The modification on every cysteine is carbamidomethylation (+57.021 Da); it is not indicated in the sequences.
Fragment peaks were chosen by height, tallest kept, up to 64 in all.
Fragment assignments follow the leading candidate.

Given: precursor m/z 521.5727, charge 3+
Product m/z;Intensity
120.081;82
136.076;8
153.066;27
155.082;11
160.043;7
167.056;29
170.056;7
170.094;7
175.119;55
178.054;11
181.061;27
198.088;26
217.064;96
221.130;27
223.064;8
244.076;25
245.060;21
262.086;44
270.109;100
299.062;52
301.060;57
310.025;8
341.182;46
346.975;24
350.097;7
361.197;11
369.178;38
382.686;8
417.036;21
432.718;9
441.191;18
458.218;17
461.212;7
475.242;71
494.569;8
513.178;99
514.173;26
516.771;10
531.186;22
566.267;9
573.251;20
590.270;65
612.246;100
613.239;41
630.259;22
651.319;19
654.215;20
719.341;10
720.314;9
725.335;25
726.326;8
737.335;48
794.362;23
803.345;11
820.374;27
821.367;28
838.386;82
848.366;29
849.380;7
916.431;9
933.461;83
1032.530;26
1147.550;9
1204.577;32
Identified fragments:
175.119 → y1
361.197 → y2
475.242 → y3
590.270 → y4
737.335 → y5
820.374 → y6
933.461 → y7
1032.530 → y8
516.771 → y8++
1147.550 → y9
1204.577 → y10
651.319 → y11++
262.086 → b2
531.186 → b5
630.259 → b6
458.218 → y3-NH3
720.314 → y5-NH3
803.345 → y6-NH3
916.431 → y7-NH3
198.088 → b2-CH4SO
244.076 → b2-H2O
245.060 → b2-NH3
513.178 → b5-H2O
612.246 → b6-H2O
725.335 → b7-H2O
155.082 → int(PG)
270.109 → int(PGD)
369.178 → int(PGDV)
120.081 → imm F
Possible identities:
- M[Oxidation]NPGDVIT[Dehydrated]FDNWR: 70%
Neutral mass: 1561.696 Da

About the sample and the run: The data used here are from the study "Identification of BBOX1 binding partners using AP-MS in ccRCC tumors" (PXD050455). The analysed material came from Homo sapiens. Experimental condition: material: cell-derived xenograft tumor; extract: HA-agarose immunoprecipitate, tryptic digest. Digested with trypsin. Acquired on Q Exactive HF with HCD.